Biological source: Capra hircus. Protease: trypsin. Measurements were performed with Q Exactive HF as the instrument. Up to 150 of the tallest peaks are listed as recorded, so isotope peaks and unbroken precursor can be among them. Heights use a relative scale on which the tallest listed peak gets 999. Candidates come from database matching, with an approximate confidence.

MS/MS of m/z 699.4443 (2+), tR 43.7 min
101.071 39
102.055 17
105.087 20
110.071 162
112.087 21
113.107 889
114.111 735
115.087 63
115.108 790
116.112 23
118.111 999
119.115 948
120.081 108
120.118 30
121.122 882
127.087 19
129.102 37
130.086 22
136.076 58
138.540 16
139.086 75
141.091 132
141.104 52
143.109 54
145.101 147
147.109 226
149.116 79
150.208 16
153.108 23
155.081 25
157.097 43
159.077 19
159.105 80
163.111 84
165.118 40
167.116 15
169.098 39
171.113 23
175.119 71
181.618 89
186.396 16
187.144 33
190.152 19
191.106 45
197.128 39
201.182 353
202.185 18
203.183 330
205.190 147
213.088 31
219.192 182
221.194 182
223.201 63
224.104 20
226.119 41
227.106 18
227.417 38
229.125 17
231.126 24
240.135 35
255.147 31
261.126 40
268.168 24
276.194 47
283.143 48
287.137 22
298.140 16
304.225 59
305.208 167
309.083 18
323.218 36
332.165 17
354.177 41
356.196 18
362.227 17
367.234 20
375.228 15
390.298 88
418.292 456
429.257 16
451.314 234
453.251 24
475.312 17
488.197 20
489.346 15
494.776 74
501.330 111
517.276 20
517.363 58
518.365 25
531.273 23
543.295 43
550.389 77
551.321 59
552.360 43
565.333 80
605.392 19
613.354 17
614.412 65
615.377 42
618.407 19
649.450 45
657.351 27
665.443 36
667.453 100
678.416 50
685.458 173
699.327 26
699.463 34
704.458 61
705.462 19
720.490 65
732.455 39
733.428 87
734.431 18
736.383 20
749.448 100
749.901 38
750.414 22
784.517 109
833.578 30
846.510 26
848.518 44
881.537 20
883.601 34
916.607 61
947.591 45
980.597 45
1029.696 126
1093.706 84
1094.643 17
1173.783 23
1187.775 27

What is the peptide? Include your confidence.
(itraq8)-LM(ox)LAVVK(itraq8) (90%)

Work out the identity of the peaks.
118.111	reporter
119.115	reporter
113.107	reporter
121.122	reporter
115.108	reporter
114.111	reporter
418.292	b1+
451.314	y1+
685.458	b4-CH4SO+
501.330	b2-CH4SO+
784.517	b5-CH4SO+
749.448	b4+
667.453	precursor-CH4SO++
390.298	a1+
565.333	b2+
550.389	y2+
720.490	y4+
614.412	b3-CH4SO+
916.607	y6-CH4SO+
678.416	b3+
649.450	y3+
980.597	y6+
947.591	b6+
848.518	b5+
833.578	y5+
120.118	reporter
116.112	reporter

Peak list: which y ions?
y1, y2, y3, y4, y5 and y6.